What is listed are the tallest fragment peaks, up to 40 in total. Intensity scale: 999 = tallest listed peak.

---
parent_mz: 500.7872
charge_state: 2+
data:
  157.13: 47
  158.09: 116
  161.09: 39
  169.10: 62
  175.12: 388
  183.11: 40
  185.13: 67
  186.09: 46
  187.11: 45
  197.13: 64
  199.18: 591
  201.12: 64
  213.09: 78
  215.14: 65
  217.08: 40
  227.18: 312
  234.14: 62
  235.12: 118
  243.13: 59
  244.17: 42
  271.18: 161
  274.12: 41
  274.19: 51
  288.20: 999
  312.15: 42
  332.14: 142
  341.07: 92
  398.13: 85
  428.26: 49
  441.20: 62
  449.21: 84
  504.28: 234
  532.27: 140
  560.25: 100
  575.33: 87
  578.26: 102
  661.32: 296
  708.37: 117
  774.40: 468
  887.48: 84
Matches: {"LLIEEDIR": "99%"}
Modifications: none; Elemental formula: C44H77N11O15; Mass error: -0.2 ppm; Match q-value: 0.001; From protein: Deoxynucleotidyltransferase terminal-interacting protein 1 (DNTTIP1, Q9H147); Location: 268-275; Organism: Homo sapiens; Neutral mass: 999.560 Da; Cleavage: one end was not made by the enzyme; Order not fixed by the main ion series: E4-D6
Peaks accounted for: {"y1-NH3": 158.09, "y1": 175.12, "a2": 199.18, "internal IE-CO": 215.14, "b2": 227.18, "internal IE": 243.13, "y2-NH3": 271.18, "y2": 288.20, "y5": 661.32, "y6": 774.40, "y7": 887.48}

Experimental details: The analysed material came from Homo sapiens. The sample: material: cells; extract: streptavidin pull-down of biotinylated proteins. The peptides result from digestion with trypsin. Data acquired on Q Exactive HF. Fragments with a clear isotope pattern were recalculated as singly charged ions.